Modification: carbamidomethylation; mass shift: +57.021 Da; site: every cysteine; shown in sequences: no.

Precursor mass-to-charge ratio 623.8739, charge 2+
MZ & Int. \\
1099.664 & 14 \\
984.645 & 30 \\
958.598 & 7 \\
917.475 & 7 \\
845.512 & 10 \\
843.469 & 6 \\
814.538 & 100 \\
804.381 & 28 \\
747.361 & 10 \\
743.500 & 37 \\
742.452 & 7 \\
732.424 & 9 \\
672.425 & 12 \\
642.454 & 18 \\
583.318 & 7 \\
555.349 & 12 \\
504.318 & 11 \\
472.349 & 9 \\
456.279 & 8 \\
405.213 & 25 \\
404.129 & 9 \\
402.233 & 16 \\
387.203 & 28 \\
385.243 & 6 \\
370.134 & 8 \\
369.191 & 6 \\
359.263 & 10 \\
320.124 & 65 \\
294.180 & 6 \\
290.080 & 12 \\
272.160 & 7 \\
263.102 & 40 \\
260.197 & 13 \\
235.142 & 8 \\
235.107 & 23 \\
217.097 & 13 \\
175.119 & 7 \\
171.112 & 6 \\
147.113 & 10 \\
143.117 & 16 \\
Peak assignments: 147.113 y1, 260.197 y2, 359.263 y3, 472.349 y4, 642.454 y6, 743.500 y7, 814.538 y8, 984.645 y10, 1099.664 y11, 263.102 b2, 320.124 b3, 235.107 a2, 143.117 int GI-28, 171.112 int GI, 272.160 int TGL, 385.243 int TGLL
Peptide call: FDGIATGLLVLK 99%
Mods: none; Elemental formula: C59H99N13O16; Monoisotopic mass: 1245.7333 Da; Taxon: Homo sapiens; Observed mass: 1245.733 Da; Residues the ladder does not order: G7-L8

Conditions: Organism of origin: Homo sapiens. The sample: strain: NB4; material: cells; medium: RPMI-1640; method: label-free nanoLC-MS/MS, Q Exactive, Top10 HCD. Fragmentation | HCD.